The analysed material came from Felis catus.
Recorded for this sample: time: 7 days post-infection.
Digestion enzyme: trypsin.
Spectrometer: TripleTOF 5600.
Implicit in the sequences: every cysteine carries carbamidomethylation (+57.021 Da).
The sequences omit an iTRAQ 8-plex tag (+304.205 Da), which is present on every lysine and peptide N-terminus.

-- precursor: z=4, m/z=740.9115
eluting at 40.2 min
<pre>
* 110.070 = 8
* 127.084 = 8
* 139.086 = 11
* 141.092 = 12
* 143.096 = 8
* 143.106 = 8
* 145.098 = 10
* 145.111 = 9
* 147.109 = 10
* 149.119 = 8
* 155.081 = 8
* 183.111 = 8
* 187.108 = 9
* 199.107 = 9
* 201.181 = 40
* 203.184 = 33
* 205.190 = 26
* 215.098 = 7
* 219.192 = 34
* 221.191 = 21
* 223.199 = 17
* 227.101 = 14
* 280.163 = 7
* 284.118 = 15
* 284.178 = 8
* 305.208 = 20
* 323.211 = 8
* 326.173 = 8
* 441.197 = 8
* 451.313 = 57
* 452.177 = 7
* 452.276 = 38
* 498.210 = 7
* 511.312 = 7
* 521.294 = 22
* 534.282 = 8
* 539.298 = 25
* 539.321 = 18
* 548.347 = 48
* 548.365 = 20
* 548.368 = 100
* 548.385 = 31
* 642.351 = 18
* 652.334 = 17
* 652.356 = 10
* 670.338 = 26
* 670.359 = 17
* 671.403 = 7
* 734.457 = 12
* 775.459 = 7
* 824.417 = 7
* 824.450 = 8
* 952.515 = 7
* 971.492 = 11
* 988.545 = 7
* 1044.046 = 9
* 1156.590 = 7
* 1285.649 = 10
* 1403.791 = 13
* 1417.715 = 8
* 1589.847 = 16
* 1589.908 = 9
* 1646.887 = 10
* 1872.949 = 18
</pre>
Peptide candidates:
  FSMPGFKGEGPEVDVNLPK (prob. 99%)
Chemical formula: C114[13C]21H214N31[15N]3O37S
Calculated monoisotopic mass: 2959.6245 Da
Precursor error: -2.6 ppm
Matched intensity: 37%
Backbone bonds with an ion: 12 of 18
From protein: AHNAK nucleoprotein (AHNAK, A0ABI8ARF9)
Protein's organism: Felis catus
Measured neutral mass: 2959.617 Da
Order taken from the database: P4-G5, G8-E9, P11-E12, V13-D14, V15-L17
Annotated peaks:
  441.20 PEVD internal
  451.31 y1
  452.28 b1
  511.31 a2
  521.29 b2-H2O
  539.32 b2
  548.37 y2
  642.35 a3
  652.33 b3-H2O
  670.36 b3
  824.42 b5
  971.49 b6
  1044.05 b14++
  1403.79 b7
  1589.85 b9
  1646.89 b10
  1872.95 b12